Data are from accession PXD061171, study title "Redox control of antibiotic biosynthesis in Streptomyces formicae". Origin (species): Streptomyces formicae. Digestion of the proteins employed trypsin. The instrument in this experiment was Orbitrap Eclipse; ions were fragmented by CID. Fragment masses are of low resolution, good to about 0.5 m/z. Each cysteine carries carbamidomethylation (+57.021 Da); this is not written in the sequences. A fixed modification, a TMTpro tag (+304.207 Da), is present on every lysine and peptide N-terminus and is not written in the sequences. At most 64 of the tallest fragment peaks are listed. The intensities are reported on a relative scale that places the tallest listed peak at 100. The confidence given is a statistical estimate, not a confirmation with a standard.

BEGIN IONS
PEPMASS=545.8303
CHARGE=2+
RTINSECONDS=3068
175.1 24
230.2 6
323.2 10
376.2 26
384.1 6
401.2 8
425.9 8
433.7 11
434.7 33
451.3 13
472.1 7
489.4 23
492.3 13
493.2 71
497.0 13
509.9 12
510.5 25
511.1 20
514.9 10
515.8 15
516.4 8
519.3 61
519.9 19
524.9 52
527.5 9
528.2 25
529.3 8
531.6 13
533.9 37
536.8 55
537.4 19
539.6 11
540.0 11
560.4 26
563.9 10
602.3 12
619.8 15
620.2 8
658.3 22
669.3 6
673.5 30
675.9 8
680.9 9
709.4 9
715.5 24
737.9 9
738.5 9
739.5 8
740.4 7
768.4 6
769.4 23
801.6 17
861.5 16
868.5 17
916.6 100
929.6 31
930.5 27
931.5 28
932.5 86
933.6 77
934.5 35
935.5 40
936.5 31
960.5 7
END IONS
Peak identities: 175.1 is y1, 602.3 is y5, 715.5 is y6, 376.2 is b1, 489.4 is b2, 560.4 is b3, 673.5 is b4, 801.6 is b5, 916.6 is b6, 401.2 is y3-NH3, 536.8 is parent-H2O^2
Top hit: AIAIQDR
Conf.: 98%
Modified residues: only the fixed ones
Calculated monoisotopic mass: 1089.6467 Da
Precursor error: -0.6 ppm
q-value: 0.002
From protein: Ferredoxin (KY5_7221, A0A291QKK6)
Location: 129-135
Species: Streptomyces formicae